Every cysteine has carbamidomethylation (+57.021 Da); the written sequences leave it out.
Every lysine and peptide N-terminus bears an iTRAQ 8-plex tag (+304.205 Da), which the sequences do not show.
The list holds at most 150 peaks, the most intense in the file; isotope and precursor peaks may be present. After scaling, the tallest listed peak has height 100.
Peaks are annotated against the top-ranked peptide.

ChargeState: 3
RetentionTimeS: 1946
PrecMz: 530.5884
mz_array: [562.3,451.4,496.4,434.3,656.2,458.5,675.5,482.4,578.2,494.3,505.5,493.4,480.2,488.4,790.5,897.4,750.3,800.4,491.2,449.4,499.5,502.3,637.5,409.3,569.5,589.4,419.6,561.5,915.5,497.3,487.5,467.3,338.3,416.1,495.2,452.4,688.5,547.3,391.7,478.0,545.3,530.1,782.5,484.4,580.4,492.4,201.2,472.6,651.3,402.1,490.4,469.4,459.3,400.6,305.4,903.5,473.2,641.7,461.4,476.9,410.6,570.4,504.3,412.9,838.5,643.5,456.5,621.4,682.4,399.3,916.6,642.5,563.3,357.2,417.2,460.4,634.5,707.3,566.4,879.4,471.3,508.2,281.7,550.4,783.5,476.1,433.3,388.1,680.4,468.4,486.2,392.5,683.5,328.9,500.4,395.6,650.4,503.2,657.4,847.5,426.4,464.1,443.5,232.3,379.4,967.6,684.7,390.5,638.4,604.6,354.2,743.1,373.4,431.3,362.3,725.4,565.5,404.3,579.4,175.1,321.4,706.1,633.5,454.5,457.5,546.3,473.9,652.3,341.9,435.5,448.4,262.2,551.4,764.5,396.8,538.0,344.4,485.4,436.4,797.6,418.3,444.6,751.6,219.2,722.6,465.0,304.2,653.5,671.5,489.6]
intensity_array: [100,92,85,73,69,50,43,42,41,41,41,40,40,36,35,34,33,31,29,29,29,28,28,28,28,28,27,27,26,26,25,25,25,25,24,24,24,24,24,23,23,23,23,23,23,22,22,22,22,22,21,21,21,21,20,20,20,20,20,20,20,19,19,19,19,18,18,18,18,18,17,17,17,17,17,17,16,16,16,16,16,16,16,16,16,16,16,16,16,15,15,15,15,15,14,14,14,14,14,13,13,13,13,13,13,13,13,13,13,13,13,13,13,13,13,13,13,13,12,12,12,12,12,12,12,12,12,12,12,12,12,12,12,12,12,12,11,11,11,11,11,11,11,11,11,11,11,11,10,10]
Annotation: y(1) at 175.1 | y(2) at 262.2 | y(3) at 409.3 | y(4) at 496.4 | y(5) 2+ at 328.9 | y(7) at 800.4 | y(8) at 915.5 | y(8) 2+ at 458.5 | b(1) at 434.3 | b(2) at 562.3 | b(3) at 675.5 | b(4) at 790.5 | b(5) at 847.5 | y(5) or b(9)-H2O 2+ at 656.2 | b(1) isotope at 435.5 | y(4) isotope at 497.3 | b(2) isotope at 563.3 | y(8) isotope at 916.6
Call: EQLDGSCSFSR
How sure: very strong
Competing matches: -
Calculated monoisotopic mass: 1588.7458 Da | Share of listed intensity explained: 21% | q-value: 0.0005 | Source protein: Cap binding complex dependent translation initiation factor (Ctif, D3ZD47) | Residues: 67-77 | Observed mass: 1588.743 Da | Order not shown by the fragments: none

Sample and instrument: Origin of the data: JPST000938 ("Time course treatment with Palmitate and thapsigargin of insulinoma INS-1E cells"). In terms of species, the sample is from Rattus rattus. Recorded for this sample: material: INS-1E insulinoma cells; strain: INS-1E. Proteins were cut into peptides with trypsin. Instrument: LTQ Orbitrap Velos; fragmentation: CID. Expect fragment mass errors of up to 0.5 m/z.